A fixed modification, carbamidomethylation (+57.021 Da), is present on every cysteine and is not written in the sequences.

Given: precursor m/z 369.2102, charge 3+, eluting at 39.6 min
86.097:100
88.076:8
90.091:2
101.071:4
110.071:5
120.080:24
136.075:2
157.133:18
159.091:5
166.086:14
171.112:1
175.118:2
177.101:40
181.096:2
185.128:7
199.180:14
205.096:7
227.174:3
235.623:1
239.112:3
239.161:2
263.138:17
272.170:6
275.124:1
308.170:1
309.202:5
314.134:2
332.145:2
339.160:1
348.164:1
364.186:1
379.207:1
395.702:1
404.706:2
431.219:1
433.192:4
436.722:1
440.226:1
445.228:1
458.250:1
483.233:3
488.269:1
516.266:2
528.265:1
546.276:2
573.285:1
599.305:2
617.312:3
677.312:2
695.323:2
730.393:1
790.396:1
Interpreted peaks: 86.097 is immonium L/I, 120.080 is immonium F, 157.133 is internal-LA-CO, 263.138 is y2, 199.180 is a2, 166.086 is y1, 185.128 is internal-LA, 110.071 is immonium H, 433.192 is internal-GHHT, 227.174 is b2, 239.112 is internal-HT, 483.233 is y4-H2O, 677.312 is y6-H2O, 332.145 is internal-GHH, 404.706 is y7^2+, 695.323 is y6, 395.702 is y7-H2O^2+, 275.124 is internal-HH, 431.219 is y8-H2O^2+, 440.226 is y8^2+, 379.207 is internal-ALGH, 348.164 is y6^2+, 339.160 is y6-H2O^2+, 790.396 is y7-H2O, 308.170 is internal-LGH, 364.186 is y3, 445.228 is internal-LGHH, 171.112 is internal-LG
Best match: LLALGHHTPF
Confidence: 99%
Modified residues: none; Calculated mass: 1104.6080 Da; Mass error: +0.7 ppm; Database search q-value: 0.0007; Order taken from the database: G5-H7

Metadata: The proteins were cleaved with trypsin. Dissociation method: HCD.